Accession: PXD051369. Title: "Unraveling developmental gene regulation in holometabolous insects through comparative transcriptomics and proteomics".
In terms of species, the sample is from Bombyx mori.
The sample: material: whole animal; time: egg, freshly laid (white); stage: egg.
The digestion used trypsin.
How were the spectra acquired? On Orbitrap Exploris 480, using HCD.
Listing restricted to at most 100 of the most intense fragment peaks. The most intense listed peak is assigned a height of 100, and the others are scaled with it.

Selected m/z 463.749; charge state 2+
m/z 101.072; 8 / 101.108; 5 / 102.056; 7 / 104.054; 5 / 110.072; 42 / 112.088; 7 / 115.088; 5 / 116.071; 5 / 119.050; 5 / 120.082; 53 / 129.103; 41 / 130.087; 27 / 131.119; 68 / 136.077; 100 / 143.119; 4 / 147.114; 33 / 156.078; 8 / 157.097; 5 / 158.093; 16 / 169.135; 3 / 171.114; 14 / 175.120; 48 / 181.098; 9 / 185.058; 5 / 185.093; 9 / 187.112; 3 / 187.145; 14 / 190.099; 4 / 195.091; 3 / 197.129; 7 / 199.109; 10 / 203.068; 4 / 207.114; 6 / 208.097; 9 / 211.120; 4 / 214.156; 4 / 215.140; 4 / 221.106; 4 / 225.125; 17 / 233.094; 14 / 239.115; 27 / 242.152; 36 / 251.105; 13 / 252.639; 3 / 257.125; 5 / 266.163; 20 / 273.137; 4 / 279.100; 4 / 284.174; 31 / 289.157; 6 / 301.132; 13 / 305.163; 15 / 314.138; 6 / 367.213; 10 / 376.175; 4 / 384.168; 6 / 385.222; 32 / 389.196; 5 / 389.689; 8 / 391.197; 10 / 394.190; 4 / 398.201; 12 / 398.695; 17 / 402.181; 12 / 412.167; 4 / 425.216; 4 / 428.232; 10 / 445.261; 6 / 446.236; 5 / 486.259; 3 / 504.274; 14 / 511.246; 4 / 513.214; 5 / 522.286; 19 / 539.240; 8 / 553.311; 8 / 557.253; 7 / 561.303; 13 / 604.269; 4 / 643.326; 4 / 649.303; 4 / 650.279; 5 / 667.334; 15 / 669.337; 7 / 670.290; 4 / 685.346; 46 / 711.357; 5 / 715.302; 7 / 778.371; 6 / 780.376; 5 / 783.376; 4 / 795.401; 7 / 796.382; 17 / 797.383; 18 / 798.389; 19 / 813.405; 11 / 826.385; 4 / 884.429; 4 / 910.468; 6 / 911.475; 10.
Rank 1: LQYHTHK
Reliability: 0.99
Mods: none | Molecular formula: C42H63N13O11 | Calculated monoisotopic mass: 925.4770 Da | Share of listed intensity explained: 48% | Bonds covered: 6 of 6 | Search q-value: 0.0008 | Neutral mass: 925.483 Da | Cleavage: one end was not made by the enzyme
Peaks accounted for:
101.072	imm. Q
101.108	imm. K
110.072	imm. H
129.103	y1-H2O
130.087	y1-NH3
136.077	imm. Y
147.114	y1
214.156	a2
225.125	b2-NH3
242.152	b2
252.639	y4-H2O^2
266.163	y2-H2O
284.174	y2
367.213	y3-H2O
376.175	HTH internal
384.168	YHT-H2O internal
385.222	y3
398.201	y6-H2O^2
398.695	y6-NH3^2
402.181	YHT internal
504.274	y4-H2O
522.286	y4
539.240	YHTH internal
643.326	b5
667.334	y5-H2O
685.346	y5
795.401	y6-H2O
796.382	y6-NH3
813.405	y6